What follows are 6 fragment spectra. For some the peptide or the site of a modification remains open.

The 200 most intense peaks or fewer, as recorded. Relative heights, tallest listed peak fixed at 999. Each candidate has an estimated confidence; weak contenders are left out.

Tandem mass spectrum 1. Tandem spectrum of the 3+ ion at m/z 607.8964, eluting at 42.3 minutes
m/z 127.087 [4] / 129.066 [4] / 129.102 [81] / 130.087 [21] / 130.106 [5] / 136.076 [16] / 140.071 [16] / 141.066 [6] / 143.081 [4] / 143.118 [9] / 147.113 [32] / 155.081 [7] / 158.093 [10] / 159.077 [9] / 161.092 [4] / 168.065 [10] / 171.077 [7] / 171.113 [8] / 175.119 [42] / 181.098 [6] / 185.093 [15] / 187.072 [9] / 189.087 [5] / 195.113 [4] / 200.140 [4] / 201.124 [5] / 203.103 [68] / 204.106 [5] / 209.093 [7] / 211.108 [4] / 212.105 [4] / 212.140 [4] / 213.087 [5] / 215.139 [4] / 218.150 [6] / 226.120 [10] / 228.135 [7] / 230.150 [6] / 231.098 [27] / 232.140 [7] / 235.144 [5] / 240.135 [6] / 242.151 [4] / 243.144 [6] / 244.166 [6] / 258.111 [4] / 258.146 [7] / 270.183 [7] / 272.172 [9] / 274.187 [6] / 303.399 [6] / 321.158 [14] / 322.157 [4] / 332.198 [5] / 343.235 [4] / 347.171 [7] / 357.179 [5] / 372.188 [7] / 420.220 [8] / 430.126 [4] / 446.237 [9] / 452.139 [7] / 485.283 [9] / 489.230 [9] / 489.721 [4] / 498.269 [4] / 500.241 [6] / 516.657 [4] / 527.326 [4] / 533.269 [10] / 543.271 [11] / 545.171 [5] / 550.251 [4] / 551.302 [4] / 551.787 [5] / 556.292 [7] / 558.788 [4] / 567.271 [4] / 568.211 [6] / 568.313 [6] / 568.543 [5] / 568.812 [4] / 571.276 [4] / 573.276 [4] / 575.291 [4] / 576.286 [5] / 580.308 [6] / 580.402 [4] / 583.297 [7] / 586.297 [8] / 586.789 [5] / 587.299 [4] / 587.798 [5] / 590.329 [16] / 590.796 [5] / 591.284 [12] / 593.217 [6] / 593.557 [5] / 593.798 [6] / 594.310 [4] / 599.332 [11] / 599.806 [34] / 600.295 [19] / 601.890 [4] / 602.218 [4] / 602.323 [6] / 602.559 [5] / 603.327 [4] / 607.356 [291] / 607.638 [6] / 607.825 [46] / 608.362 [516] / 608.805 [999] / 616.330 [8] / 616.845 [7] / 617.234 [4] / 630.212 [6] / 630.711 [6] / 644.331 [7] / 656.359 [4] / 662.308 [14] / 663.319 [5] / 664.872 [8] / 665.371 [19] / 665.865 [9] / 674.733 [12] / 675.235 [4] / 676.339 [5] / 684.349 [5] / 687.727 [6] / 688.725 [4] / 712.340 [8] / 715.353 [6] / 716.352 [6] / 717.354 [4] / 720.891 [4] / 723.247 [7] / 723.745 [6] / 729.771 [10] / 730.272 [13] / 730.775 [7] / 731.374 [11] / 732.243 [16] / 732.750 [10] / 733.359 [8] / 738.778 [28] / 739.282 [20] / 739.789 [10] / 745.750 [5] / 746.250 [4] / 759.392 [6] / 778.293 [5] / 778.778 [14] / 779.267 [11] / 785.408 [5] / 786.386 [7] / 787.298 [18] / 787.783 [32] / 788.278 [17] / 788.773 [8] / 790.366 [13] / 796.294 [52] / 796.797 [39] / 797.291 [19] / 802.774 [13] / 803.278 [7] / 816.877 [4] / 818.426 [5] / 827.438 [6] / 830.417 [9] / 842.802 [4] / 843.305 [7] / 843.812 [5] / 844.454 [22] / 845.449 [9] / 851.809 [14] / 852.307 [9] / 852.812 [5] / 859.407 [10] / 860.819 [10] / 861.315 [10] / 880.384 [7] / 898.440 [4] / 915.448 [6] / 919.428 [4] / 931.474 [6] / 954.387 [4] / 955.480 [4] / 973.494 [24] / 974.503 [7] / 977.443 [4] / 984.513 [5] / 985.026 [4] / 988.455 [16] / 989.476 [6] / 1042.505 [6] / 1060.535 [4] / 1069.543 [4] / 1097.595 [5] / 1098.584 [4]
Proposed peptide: TEDGGEFEEGASENNAK with a calcium ion in place of two protons (+37.947 Da); the site is not settled - highly likely, 90%
Fragment ions:
y1-H2O	129.10
y1-NH3	130.09
y1-H2O iso1	130.11
y1	147.11
y2-H2O	200.14
y2-NH3	201.12
a2	203.10
a2 iso1	204.11
b2-H2O	213.09
y2	218.15
b2	231.10
y3	332.20
y4	446.24
parent-H2O^3	601.89
y11^2	617.23
y6	662.31
y14-H2O^2	729.77
y14-NH3^2	730.27
y14-NH3^2 iso1	730.78
y7	733.36
y14^2	738.78
y14^2 iso1	739.28
y14^2 iso2	739.79
y15-H2O^2	787.30
y15-NH3^2	787.78
y15-NH3^2 iso1	788.28
y15-NH3^2 iso2	788.77
y8	790.37
y15^2	796.29
y15^2 iso1	796.80
y16-H2O^2	851.81
y16-H2O^2 iso1	852.31
y16-H2O^2 iso2	852.81
y16^2	860.82
y16^2 iso1	861.32
y9	919.43

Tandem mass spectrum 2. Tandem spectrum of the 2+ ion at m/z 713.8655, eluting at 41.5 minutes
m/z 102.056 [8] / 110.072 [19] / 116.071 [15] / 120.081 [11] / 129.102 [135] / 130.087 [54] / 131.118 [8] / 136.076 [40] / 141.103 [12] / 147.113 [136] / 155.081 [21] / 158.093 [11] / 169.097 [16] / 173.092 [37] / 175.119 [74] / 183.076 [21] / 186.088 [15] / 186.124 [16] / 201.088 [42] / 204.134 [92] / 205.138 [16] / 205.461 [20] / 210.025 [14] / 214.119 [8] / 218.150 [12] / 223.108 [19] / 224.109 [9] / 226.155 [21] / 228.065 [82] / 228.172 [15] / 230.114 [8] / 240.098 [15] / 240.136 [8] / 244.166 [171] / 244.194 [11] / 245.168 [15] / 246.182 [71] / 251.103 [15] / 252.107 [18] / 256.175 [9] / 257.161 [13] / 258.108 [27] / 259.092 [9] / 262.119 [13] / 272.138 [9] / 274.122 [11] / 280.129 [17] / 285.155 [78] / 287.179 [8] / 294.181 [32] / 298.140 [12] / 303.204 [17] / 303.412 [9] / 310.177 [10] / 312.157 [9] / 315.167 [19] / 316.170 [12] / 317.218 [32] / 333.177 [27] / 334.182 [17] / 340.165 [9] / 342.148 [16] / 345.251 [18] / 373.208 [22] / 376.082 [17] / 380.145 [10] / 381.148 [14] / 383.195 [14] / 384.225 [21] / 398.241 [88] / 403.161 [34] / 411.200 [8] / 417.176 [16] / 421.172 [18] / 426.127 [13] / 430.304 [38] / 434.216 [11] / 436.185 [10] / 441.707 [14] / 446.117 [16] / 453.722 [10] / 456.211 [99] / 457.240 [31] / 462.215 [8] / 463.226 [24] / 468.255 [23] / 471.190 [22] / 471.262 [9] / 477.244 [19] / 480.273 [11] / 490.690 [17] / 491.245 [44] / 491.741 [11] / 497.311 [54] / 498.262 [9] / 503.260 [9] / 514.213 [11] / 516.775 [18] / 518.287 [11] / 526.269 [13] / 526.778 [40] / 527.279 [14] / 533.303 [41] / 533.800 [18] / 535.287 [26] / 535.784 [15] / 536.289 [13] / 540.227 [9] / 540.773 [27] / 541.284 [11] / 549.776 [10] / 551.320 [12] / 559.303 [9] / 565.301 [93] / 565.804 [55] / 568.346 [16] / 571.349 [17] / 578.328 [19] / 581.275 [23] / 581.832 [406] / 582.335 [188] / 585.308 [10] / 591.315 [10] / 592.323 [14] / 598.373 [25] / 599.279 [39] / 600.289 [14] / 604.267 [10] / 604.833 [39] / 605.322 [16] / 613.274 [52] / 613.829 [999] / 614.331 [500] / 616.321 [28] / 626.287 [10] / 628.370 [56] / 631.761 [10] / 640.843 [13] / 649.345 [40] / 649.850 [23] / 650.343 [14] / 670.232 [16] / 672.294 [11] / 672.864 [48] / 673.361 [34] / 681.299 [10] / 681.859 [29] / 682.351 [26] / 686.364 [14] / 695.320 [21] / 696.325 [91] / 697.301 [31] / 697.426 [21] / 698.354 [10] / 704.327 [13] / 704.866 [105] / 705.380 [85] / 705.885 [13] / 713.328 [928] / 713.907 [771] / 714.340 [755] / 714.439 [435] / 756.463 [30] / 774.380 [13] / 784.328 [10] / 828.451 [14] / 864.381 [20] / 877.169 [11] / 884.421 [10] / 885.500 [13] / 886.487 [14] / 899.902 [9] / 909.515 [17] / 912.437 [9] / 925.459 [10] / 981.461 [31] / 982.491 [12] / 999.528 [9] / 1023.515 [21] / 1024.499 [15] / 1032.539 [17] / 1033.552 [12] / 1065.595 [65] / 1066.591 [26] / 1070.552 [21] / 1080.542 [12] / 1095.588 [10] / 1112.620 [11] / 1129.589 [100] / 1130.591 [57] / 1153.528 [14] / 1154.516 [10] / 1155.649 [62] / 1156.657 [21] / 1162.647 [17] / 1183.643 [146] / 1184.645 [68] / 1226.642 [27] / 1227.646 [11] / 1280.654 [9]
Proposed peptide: EAPPM(ox)EKPE(cam)VVK - more likely than not, 65%; EAPPM(ox)EK(cam)PEVVK - less likely, 10%
Localization is not certain.
Fragment ions for the first candidate:
a1	102.06
y1-H2O	129.10
y1-NH3	130.09
y1	147.11
a2	173.09
b2-H2O	183.08
b2	201.09
y2-H2O	228.17
y2	246.18
b3-H2O	280.13
b3	298.14
internal PPM(ox)	342.15
y3	345.25
internal PE(cam)V	383.20
internal PPM(ox)E	471.19
y8^2	516.78
y9-CH4SO^2	533.30
y9-CH4SO^2 iso1	533.80
y9^2	565.30
y9^2 iso1	565.80
y10-CH4SO^2	581.83
y10-CH4SO^2 iso1	582.34
y10-NH3^2	605.32
y10^2	613.83
y10^2 iso1	614.33
y5	628.37
y11-NH3^2	640.84
y11^2	649.35
y11^2 iso1	649.85
parent-H2O^2	704.87
y6	756.46
y7	885.50
y8	1032.54
y9-CH4SO	1065.60
y9-CH4SO iso1	1066.59
y9	1129.59
y9 iso1	1130.59
y10-CH4SO	1162.65
y10	1226.64
y10 iso1	1227.65
y11-NH3	1280.65

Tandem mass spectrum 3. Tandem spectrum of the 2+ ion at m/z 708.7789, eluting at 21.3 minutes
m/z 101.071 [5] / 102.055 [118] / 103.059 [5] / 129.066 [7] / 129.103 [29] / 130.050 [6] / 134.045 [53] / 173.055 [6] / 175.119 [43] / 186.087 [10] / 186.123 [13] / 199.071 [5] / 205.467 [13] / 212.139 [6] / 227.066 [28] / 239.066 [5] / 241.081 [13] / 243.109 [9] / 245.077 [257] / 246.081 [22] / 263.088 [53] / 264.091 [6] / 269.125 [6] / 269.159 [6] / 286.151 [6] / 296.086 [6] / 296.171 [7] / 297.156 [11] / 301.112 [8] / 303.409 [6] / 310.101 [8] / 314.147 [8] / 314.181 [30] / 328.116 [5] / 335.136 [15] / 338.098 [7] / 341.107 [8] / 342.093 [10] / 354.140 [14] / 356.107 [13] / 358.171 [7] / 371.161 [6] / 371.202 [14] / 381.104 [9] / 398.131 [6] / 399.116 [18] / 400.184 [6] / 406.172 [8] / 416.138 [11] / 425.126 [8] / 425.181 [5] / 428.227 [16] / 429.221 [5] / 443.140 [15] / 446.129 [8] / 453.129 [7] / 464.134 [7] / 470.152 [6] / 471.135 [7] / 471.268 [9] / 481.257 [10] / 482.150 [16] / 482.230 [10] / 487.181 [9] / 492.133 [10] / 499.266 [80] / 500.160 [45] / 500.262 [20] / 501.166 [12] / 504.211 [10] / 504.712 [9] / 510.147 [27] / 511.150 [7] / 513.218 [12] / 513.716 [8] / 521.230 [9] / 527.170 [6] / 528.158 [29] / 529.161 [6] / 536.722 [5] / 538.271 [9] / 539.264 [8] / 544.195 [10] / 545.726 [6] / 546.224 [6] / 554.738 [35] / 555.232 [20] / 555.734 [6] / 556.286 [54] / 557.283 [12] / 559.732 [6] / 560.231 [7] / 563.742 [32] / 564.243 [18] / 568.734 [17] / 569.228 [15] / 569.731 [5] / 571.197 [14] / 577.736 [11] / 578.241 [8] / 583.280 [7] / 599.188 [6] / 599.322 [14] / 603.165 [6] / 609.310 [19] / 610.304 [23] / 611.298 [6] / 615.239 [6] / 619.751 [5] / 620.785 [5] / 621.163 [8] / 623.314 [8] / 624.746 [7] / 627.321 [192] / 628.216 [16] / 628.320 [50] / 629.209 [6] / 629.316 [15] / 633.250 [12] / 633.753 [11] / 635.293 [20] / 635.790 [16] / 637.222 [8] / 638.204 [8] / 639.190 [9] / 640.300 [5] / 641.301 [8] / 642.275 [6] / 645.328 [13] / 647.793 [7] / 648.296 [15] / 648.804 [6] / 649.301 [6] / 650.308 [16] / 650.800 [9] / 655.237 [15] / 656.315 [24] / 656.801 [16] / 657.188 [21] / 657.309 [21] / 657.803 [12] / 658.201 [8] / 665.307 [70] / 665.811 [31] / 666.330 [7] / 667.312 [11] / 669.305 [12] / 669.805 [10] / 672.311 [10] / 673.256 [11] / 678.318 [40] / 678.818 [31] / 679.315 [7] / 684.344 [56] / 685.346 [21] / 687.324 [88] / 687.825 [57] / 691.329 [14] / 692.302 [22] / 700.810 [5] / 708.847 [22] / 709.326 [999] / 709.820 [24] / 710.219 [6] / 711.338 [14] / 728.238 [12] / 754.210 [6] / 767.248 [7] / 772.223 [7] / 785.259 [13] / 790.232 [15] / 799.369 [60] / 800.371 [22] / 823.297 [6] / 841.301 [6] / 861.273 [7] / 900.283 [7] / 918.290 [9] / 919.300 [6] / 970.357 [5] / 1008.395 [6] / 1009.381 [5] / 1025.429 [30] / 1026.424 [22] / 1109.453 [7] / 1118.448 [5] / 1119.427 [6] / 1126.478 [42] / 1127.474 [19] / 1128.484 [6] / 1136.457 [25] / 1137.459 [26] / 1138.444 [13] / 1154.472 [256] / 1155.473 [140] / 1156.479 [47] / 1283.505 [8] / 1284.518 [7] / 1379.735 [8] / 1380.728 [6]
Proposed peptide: KGQGGAGAGDD(-h2o)EEED - about even, 60%; KGQGGAGAGDDE(-h2o)EED - less likely, 20%
Localization is not certain.
Fragment ions for the first candidate:
imm. Q	101.07
imm. E	102.06
imm. E iso1	103.06
internal GA	129.07
y1	134.05
internal GD	173.06
internal GQ	186.09
b2	186.12
internal D(-h2o)E-CO	199.07
internal D(-h2o)E	227.07
internal GQG	243.11
y2-H2O	245.08
y2-H2O iso1	246.08
y2	263.09
y2 iso1	264.09
b3-H2O	296.17
b3-NH3	297.16
internal GAGD	301.11
internal QGGA	314.15
b3	314.18
internal D(-h2o)EE-H2O	338.10
internal AGDD(-h2o)	341.11
internal DD(-h2o)E	342.09
internal D(-h2o)EE	356.11
b4	371.20
internal GDD(-h2o)E	399.12
b10^2	400.18
b5	428.23
internal DD(-h2o)EE	471.14
a6	471.27
b6-H2O	481.26
b6-NH3	482.23
b6	499.27
b12-H2O^2	504.21
b12-H2O^2 iso1	504.71
b12^2	513.22
b12^2 iso1	513.72
b7-H2O	538.27
b7-NH3	539.26
b7	556.29
b13-H2O^2	568.73
b13-NH3^2	569.23
b13-NH3^2 iso1	569.73
b13^2	577.74
b13^2 iso1	578.24
b8-H2O	609.31
b8-NH3	610.30
b8	627.32
b8 iso1	628.32
b14-H2O^2	633.25
b14-H2O^2 iso1	633.75
b9-H2O	666.33
b9-NH3	667.31
b9	684.34
b9 iso1	685.35
y7-H2O	772.22
y7	790.23
b10	799.37
b10 iso1	800.37
y8	861.27
y9-H2O	900.28
y9	918.29
y9 iso1	919.30
b12-NH3	1008.40
b12	1025.43
b12 iso1	1026.42
a13	1126.48
a13 iso1	1127.47
a13 iso2	1128.48
b13-H2O	1136.46
b13-NH3	1137.46
b13	1154.47
b13 iso1	1155.47
b13 iso2	1156.48
b14	1283.51
b14 iso1	1284.52

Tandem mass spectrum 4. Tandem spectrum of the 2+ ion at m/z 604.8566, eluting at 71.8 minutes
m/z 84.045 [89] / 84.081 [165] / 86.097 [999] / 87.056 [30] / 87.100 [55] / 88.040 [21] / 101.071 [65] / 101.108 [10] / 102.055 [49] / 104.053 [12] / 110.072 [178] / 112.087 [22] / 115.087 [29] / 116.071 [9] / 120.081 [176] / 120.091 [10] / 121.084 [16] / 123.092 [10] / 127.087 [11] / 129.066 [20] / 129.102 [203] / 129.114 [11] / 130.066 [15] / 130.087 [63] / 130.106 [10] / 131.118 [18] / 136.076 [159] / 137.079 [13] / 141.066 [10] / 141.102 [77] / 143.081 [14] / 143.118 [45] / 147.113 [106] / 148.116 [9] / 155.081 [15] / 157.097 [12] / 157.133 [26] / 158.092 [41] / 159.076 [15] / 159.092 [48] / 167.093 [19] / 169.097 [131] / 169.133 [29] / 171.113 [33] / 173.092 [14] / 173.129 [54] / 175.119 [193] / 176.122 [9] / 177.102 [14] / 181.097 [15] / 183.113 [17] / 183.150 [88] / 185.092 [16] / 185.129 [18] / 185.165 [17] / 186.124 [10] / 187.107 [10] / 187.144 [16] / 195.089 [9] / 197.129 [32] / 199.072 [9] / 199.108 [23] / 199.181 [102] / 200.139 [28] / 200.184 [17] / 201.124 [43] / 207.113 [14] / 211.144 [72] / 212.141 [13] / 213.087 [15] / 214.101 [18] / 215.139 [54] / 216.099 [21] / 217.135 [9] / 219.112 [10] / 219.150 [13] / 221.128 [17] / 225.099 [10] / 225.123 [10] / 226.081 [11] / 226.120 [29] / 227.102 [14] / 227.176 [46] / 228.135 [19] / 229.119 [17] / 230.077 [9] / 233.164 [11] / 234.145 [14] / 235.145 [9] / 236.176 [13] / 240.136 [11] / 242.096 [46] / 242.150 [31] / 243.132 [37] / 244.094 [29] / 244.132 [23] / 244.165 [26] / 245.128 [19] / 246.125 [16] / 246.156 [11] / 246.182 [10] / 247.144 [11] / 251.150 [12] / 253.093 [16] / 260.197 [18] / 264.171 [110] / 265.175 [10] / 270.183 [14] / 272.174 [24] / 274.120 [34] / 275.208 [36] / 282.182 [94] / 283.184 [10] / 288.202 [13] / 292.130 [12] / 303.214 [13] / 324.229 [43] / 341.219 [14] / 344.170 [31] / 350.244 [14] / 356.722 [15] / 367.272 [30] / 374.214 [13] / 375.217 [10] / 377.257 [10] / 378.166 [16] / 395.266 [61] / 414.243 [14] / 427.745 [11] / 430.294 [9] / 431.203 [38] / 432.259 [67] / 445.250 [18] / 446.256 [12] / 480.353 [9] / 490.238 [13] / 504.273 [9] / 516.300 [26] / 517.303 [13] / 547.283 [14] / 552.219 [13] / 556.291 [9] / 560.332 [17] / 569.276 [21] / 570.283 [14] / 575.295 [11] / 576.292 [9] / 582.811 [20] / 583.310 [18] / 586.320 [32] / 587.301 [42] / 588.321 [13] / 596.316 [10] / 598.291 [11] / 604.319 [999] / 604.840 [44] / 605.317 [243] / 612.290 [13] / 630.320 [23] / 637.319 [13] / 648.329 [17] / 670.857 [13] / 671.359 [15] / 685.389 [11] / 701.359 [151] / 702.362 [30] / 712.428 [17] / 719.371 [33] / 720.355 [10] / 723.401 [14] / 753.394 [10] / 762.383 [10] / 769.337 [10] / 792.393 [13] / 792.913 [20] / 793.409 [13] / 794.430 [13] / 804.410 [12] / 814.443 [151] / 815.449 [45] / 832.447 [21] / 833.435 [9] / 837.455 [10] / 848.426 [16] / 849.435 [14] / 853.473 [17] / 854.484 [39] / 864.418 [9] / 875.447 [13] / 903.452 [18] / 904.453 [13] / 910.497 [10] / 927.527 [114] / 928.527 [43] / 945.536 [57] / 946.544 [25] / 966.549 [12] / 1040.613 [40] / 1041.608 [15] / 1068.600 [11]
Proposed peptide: unassigned

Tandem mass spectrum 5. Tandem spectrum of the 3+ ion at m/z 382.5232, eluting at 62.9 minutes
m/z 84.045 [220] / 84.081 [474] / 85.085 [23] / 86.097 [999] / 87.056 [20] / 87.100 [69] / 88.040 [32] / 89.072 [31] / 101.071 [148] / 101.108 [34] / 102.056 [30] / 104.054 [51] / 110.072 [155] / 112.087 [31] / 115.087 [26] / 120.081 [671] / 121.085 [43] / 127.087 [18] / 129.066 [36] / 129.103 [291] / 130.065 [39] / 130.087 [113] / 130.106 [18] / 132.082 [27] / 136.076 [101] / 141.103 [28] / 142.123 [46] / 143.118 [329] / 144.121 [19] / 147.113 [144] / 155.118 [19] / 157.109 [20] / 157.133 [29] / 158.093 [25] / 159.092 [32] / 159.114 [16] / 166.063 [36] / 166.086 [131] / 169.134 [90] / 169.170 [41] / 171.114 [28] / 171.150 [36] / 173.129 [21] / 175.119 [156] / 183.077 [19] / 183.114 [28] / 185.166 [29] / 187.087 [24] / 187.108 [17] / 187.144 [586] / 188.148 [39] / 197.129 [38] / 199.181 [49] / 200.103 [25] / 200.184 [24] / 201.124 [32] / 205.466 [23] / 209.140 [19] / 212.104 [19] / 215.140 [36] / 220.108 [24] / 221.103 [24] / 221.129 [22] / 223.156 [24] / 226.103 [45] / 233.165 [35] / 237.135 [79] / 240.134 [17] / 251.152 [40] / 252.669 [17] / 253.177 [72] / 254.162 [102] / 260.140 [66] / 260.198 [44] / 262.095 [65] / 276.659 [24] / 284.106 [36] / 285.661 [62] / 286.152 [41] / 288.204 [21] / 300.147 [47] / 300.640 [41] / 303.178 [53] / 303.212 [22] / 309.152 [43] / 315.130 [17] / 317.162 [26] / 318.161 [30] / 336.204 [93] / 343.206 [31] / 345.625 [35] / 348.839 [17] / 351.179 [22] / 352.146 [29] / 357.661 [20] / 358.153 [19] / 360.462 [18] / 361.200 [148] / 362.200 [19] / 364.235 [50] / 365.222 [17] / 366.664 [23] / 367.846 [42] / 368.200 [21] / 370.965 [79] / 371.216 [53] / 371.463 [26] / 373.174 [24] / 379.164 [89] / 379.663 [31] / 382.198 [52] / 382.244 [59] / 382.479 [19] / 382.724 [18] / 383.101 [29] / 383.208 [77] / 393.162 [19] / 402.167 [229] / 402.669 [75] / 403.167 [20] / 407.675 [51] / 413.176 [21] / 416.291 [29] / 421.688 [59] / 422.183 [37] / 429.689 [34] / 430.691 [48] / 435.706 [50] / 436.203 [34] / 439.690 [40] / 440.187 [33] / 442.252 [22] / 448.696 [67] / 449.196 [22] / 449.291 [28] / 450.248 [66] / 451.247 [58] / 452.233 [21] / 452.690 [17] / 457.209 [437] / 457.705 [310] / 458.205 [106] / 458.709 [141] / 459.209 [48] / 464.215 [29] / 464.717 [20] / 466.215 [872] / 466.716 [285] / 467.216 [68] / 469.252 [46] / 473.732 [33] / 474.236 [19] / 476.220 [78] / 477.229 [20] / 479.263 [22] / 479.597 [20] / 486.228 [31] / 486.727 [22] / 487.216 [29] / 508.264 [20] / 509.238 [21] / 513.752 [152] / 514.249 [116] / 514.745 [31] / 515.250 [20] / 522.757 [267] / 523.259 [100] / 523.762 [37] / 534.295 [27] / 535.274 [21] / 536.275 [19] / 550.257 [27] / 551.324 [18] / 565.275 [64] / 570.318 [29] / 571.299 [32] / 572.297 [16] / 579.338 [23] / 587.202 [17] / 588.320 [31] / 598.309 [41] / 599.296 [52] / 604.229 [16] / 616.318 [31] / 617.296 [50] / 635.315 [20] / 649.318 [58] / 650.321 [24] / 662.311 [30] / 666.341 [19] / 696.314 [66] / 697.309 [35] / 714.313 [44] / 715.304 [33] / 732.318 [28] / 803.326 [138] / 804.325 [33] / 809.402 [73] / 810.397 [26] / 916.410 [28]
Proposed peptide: not identified

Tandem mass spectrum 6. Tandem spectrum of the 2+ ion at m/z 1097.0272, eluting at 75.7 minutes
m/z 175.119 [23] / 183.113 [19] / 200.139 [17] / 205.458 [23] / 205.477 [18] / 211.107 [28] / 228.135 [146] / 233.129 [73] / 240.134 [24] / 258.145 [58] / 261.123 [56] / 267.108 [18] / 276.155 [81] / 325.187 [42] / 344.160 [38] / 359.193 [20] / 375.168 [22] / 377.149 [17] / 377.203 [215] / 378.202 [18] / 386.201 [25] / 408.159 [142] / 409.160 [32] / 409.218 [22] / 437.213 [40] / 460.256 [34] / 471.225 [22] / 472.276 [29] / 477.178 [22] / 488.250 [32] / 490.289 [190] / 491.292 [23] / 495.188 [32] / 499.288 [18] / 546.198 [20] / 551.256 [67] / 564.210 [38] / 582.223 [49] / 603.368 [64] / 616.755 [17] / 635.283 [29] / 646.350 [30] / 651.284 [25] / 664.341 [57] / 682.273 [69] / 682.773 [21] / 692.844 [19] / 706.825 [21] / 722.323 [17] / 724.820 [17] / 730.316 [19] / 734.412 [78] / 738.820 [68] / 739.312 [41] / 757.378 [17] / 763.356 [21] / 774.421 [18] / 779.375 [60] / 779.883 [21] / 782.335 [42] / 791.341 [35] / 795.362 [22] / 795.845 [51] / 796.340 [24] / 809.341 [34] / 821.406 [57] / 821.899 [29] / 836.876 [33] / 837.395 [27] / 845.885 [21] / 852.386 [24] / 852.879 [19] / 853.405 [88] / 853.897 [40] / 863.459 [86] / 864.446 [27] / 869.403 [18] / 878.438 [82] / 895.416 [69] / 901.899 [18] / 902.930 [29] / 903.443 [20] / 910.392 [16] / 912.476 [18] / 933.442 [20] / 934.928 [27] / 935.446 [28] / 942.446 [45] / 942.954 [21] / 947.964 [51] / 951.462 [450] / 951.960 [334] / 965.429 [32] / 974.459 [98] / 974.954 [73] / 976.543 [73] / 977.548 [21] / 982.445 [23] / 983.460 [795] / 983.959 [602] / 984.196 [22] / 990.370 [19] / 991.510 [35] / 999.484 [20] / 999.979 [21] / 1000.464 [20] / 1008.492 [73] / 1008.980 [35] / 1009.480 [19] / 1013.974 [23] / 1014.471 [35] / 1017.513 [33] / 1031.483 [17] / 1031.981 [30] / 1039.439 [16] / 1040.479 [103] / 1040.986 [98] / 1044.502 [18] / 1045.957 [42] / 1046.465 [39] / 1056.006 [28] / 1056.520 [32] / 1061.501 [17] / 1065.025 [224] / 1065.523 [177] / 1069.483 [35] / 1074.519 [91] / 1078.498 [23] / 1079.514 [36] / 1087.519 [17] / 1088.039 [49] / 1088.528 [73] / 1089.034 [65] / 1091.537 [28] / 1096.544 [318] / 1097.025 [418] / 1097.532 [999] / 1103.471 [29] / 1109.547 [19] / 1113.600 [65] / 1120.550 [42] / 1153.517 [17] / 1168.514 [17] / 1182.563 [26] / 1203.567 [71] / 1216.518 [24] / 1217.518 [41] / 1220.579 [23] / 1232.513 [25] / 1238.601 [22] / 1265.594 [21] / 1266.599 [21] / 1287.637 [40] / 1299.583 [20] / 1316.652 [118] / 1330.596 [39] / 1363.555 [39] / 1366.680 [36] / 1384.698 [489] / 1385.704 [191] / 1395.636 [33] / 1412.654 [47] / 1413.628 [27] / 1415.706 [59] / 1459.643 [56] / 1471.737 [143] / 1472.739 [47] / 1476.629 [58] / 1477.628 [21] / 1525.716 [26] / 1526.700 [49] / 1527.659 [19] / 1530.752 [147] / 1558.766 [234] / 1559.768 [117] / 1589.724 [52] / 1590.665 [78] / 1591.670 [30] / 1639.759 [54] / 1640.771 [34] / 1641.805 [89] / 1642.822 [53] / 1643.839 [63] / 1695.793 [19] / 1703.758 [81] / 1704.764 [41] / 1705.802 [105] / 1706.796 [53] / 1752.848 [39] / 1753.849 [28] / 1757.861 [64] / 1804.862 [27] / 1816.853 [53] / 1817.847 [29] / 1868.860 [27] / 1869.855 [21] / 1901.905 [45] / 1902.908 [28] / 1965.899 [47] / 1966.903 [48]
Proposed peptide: INPYM(ox)SSPC(pam)HIEMILTEK - highly likely, 90%
Fragment ions:
a2	200.14
b2-NH3	211.11
b2	228.14
internal PY-CO	233.13
y2-H2O	258.15
internal PY	261.12
y2	276.16
b3	325.19
y3-H2O	359.19
internal NPY	375.17
y3	377.20
internal PYM(ox)	408.16
internal PYM(ox) iso1	409.16
a4	460.26
b4-NH3	471.23
y4-H2O	472.28
b4	488.25
y4	490.29
y4 iso1	491.29
internal PYM(ox)S	495.19
internal PYM(ox)SS	582.22
y5	603.37
b5	635.28
y11^2	692.84
b6	722.32
b12^2	730.32
y6	734.41
internal PC(pam)HIEM	782.34
b7-H2O	791.34
b13^2	795.85
b13^2 iso1	796.34
b7	809.34
y14-CH4SO^2	821.41
b14^2	852.39
y14^2	853.41
y7	863.46
y15-CH4SO^2	902.93
y15^2	934.93
y16-CH4SO^2	951.46
y16-CH4SO^2 iso1	951.96
y16-H2O^2	974.46
y16-H2O^2 iso1	974.95
y8	976.54
y8 iso1	977.55
y16^2	983.46
y16^2 iso1	983.96
y17-H2O^2	1031.48
y17-NH3^2	1031.98
y17^2	1040.48
y17^2 iso1	1040.99
parent-CH4SO^2	1065.03
parent-CH4SO^2 iso1	1065.52
parent-H2O^2	1088.04
parent-NH3^2	1088.53
parent-NH3^2 iso1	1089.03
parent^2	1097.03
parent^2 iso1	1097.53
y9	1113.60
b10-CH4SO	1153.52
b10	1217.52
b11-CH4SO	1266.60
y10	1287.64
b11	1330.60
y11-H2O	1366.68
y11	1384.70
y11 iso1	1385.70
b12-CH4SO	1395.64
b12	1459.64
y12	1471.74
y12 iso1	1472.74
y13	1558.77
y13 iso1	1559.77
b13	1590.67
b13 iso1	1591.67
b14-CH4SO	1639.76
b14-CH4SO iso1	1640.77
y14-CH4SO	1641.81
y14-CH4SO iso1	1642.82
b14	1703.76
b14 iso1	1704.76
y14	1705.80
y14 iso1	1706.80
b15-CH4SO	1752.85
b15-CH4SO iso1	1753.85
y15-CH4SO	1804.86
b15	1816.85
b15 iso1	1817.85
y15	1868.86
y15 iso1	1869.86
y16-CH4SO	1901.91
y16-CH4SO iso1	1902.91
y16	1965.90
y16 iso1	1966.90

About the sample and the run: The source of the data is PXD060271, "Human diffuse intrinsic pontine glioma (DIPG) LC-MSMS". In terms of species, the sample is from Homo sapiens. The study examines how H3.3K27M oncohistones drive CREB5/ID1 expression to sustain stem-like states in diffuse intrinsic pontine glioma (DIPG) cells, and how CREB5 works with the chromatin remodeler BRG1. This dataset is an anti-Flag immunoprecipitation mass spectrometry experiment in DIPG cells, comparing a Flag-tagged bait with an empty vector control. Sample conditions: material: cells; extract: anti-Flag immunoprecipitation. The proteins were cleaved with trypsin. Instrument: Q Exactive HF; fragmentation: HCD.